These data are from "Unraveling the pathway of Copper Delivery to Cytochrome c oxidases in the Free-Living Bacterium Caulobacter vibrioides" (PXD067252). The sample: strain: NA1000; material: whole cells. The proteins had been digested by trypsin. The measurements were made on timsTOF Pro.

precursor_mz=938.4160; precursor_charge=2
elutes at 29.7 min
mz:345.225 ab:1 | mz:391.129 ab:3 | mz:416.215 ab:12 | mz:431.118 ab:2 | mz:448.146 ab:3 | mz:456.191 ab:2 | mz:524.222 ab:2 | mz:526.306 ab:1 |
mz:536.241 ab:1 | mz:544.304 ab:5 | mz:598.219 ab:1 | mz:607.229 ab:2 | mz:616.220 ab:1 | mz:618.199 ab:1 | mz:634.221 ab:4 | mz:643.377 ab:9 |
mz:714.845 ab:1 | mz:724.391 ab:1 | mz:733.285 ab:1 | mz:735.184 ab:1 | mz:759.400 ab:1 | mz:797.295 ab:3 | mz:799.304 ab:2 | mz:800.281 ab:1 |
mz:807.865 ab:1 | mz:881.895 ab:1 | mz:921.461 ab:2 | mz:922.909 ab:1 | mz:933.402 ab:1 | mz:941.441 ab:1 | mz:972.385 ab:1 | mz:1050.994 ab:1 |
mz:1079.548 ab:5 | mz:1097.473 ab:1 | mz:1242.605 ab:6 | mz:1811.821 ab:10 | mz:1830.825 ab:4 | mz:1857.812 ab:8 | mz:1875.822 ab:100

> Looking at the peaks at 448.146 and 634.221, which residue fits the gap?
Gap of 186.075 observed, consistent with residue mass 186.079 for tryptophan (W).

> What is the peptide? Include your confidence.
NM[Oxidation]EGWYSAYDVKPGDK, probability 0.99

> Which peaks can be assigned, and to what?
1875.822 precursor
416.215 y4
643.377 y6
1242.605 y11
1079.548 y10
544.304 y5
634.221 b5
448.146 b4
391.129 b3
797.295 b6
921.461 y8
431.118 b4-NH3
526.306 y5-H2O
714.845 y12++
616.220 b5-H2O
807.865 y14++

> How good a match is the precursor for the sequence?
m/z (calc) = 938.4145; error = +1.6 ppm.

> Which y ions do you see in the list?
y4, y5, y6, y8, y10, y11, y12 and y14.

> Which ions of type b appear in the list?
b3, b4, b5 and b6.